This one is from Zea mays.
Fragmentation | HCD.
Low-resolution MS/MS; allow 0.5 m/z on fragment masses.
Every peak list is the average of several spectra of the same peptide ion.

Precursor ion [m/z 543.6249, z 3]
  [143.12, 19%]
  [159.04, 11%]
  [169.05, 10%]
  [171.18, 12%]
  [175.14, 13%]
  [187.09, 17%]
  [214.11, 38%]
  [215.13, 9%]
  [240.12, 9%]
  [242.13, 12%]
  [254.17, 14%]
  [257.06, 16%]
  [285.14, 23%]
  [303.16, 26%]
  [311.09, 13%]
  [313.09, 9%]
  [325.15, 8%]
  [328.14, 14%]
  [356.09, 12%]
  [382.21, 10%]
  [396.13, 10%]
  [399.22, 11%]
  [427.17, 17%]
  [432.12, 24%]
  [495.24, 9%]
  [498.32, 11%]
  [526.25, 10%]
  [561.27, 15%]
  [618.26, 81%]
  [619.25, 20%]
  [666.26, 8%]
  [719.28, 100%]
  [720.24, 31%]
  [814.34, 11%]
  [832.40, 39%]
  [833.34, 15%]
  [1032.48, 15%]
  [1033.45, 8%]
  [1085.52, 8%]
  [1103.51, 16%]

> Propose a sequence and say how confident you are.
GGVAAAVASLLTGEEGAR (prob. 0.99)

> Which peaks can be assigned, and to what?
175.14 is y1, 303.16 is y3, 432.12 is y4, 561.27 is y5, 618.26 is y6, 719.28 is y7, 832.40 is y8, 1032.48 is y10, 1103.51 is y11, 214.11 is b3, 285.14 is b4, 356.09 is b5, 427.17 is b6, 526.25 is b7, 814.34 is y8-H2O, 1085.52 is y11-H2O, 328.14 is a5, 498.32 is a7, 399.22 is b10²⁺ or a6, 619.25 is y6 13C, 720.24 is y7 13C, 833.34 is y8 13C, 1033.45 is y10 13C

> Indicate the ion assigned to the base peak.
m/z 719.28 is due to y7, that is, the last 7 residues (TGEEGAR), charge 1+.

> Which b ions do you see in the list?
b3, b4, b5, b6 and b7.

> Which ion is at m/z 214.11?
The peak at m/z 214.11 comes from b3, that is, the first 3 residues (GGV), charge 1+.